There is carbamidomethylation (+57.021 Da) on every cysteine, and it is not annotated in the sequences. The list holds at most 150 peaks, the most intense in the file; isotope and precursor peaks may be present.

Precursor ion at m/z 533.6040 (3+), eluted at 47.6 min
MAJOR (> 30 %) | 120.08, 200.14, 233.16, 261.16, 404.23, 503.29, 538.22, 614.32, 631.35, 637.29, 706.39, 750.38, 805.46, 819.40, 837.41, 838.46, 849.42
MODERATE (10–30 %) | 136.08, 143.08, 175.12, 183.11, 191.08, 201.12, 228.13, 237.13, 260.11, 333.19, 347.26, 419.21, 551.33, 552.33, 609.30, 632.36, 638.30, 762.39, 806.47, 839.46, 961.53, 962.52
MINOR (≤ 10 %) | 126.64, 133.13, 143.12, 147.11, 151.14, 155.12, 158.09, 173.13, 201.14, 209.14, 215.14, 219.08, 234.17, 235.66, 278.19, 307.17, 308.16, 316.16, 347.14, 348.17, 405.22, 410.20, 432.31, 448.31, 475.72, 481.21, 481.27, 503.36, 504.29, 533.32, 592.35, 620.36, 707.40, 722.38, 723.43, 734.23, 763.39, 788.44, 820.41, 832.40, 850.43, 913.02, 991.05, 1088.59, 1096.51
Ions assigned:
  175.12 y1 +R
  333.19 y3 +SA
  404.23 y4 +A
  503.29 y5 +V
  631.35 y6 +Q
  762.39 y7 +M
  849.42 y8 +S
  237.13 b2 +HV
  481.21 b4 +ED
  538.22 b5 +G
  637.29 b6 +V
  750.38 b7 +L
  837.41 b8 +S
  419.21 b8^2
  1096.51 b10 +MQ
  158.09 y1-NH3
  316.16 y3-NH3
  614.32 y6-NH3
  307.17 y6-H2O^2
  832.40 y8-NH3
  348.17 b3-H2O
  819.40 b8-H2O
  410.20 b8-H2O^2
  475.72 b9-H2O^2
  209.14 a2
  609.30 a6
  722.38 a7
  173.13 int. LS-CO
  183.11 int. LS-H2O
  191.08 int. SM-CO
  200.14 int. QV-CO
  201.12 int. LS
  219.08 int. SM
  228.13 int. QV
  260.11 int. MQ
  347.14 int. SMQ
  201.14 int. QV-CO M+1
  632.36 y6 M+1
  638.30 b6 M+1
  763.39 y7 M+1
  820.41 b8-H2O M+1
  850.43 y8 M+1
Best hit: HVEDGVLSMQVASAR - high, 99%
Modified residues: none; Molecular formula: C66H111N21O23S; Share of listed intensity explained: 63%; Bond coverage: 11 of 14; Residues whose order the peaks leave open: H1-V2, E3-D4, S13-A14

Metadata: Sample: Homo sapiens. The experiment used HCD for fragmentation.